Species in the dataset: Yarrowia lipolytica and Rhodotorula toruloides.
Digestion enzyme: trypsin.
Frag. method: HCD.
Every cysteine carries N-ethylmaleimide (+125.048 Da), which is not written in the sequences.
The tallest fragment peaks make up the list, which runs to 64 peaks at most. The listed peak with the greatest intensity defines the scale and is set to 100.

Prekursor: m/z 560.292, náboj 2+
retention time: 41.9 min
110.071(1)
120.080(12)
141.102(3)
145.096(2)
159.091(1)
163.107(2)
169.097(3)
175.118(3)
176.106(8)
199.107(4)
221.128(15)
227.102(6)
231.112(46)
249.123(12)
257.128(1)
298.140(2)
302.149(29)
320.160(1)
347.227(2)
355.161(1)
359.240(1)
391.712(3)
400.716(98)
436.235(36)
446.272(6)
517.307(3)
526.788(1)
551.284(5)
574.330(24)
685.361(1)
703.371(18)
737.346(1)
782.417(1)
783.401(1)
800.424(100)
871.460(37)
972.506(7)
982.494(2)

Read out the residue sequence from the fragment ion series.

The precursor ion at m/z 560.292 carries charge 2+, so its neutral mass is 1118.569 Da.

From a start of water plus a proton (19.018), the y ions read from the C-terminal end:
y1 175.118: +156.100 = R
y3 359.240: +184.122 = maybe A + L/I; order not shown
y4 446.272: +87.032 = S
y5 517.307: +71.035 = A
y6 574.330: +57.023 = G
y7 703.371: +129.041 = E
y8 800.424: +97.053 = P
y9 871.460: +71.036 = A
y10 972.506: +101.046 = T
Gap from the last y ion to MH+: 147.07 = F

b series, read from the N-terminus, starting from a proton (1.007):
b2 249.123: +248.116 = maybe F + T; order not shown
b3 320.160: +71.037 = A

These singly charged ions give only part of the sequence: FTAPEGAS(184.122 Da)R.

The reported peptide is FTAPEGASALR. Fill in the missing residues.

AL accounts for the 184.122 gap (calc. 184.121).
The whole peptide comes to 1118.572 Da, against 1118.569 measured.

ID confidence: confident
Explained peaks: 120.080 immonium F, 141.102 int(AP-CO), 169.097 int(AP), 175.118 y1, 199.107 int(PE-CO), 221.128 a2, 227.102 int(PE), 231.112 b2-H2O, 249.123 b2, 298.140 int(APE), 302.149 b3-H2O, 320.160 b3, 355.161 int(APEG), 359.240 y3, 391.712 y8-H2O++, 400.716 y8++, 436.235 y9++, 446.272 y4, 517.307 y5, 551.284 precursor-H2O++, 574.330 y6, 685.361 y7-H2O, 703.371 y7, 782.417 y8-H2O, 783.401 y8-NH3, 800.424 y8, 871.460 y9, 972.506 y10